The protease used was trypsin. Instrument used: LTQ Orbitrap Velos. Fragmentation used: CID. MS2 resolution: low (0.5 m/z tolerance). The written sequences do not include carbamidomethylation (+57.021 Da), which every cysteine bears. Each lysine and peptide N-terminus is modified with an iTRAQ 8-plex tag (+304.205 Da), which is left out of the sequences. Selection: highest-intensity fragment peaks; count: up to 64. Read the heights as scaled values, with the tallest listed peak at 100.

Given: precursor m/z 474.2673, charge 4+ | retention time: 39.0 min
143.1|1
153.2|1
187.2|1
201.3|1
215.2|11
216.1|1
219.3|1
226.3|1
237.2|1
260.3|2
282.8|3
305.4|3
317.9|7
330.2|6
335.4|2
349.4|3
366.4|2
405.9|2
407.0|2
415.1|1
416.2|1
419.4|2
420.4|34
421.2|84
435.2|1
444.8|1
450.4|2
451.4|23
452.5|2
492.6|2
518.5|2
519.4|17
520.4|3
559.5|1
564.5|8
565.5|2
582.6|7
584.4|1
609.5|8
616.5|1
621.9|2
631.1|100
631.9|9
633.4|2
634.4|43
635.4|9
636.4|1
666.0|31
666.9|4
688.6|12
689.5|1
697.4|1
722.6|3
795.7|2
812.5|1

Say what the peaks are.
451.4 [y1], 564.5 [y2], 282.8 [y2++], 582.6 [y7++], 631.1 [y8++], 421.2 [y8+++], 688.6 [y9++], 420.4 [b1], 519.4 [b2], 634.4 [b3], 609.5 [b8++], 666.0 [b9++], 722.6 [b10++], 452.5 [y1 13C], 520.4 [b2 13C], 565.5 [y2 13C], 635.4 [b3 13C]

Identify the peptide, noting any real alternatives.
DVDPGEHYIIK [0.99]

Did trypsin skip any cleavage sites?
No site was missed.

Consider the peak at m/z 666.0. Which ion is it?
The signal at m/z 666.0 corresponds to b9++, namely the first 9 residues (DVDPGEHYI), charge 2+.